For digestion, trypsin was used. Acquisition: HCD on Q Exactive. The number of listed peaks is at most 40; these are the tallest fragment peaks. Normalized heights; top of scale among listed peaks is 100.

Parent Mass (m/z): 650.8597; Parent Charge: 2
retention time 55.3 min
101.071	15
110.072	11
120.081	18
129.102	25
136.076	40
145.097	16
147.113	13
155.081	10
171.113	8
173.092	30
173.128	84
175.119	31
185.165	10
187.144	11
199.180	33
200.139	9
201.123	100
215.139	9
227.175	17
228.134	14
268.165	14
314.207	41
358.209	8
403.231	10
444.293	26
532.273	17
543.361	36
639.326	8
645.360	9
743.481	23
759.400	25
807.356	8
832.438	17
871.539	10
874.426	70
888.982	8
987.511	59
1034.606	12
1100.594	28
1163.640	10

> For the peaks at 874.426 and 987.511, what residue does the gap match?
The separation is 113.085, consistent with leucine or isoleucine (L/I) at residue mass 113.084.

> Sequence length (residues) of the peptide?
Residue count: 11.

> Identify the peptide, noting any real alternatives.
SLLLDNLEVER (confidence 0.99)

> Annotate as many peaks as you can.
a2 = 173.128; y1 = 175.119; int(LL-CO) = 199.180; int(NL-CO) = 200.139; b2 = 201.123; int(LL) = 227.175; int(NL) = 228.134; b3 = 314.207; y3 = 403.231; y4 = 532.273; y5 = 645.360; y6 = 759.400; y7 = 874.426; y8 = 987.511; y9 = 1100.594
Further peaks fit a co-eluting peptide: ATLGEADKEYQSIVGLVR [z=3] - b2 = 173.092; y4 = 444.293; y5 = 543.361; y7 = 743.481; y8 = 871.539; y9 = 1034.606; y10 = 1163.640